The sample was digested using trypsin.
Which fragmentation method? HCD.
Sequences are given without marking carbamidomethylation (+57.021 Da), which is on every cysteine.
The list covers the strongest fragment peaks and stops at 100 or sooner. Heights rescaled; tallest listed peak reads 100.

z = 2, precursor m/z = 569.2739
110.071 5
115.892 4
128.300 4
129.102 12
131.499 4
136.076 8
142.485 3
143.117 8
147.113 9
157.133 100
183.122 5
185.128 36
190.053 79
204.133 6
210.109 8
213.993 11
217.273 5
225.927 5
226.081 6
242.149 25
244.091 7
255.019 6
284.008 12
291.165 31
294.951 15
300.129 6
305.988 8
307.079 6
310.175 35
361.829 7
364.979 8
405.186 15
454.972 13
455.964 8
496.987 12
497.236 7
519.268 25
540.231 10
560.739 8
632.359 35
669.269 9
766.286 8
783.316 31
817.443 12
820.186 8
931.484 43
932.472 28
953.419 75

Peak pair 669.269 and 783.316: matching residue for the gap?
With a residue mass of 114.043, asparagine (N) matches the gap of 114.047.

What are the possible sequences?
ALGLNEN[Deamidated]DYK 0.99

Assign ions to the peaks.
129.102 -> y1-H2O | 136.076 -> Imm-Y | 147.113 -> y1 | 157.133 -> a2 | 185.128 -> b2 | 226.081 -> NE-H2O internal | 242.149 -> b3 | 244.091 -> NE internal | 310.175 -> y2 | 540.231 -> y4 | 669.269 -> y5 | 766.286 -> y6-NH3 | 783.316 -> y6 | 953.419 -> y8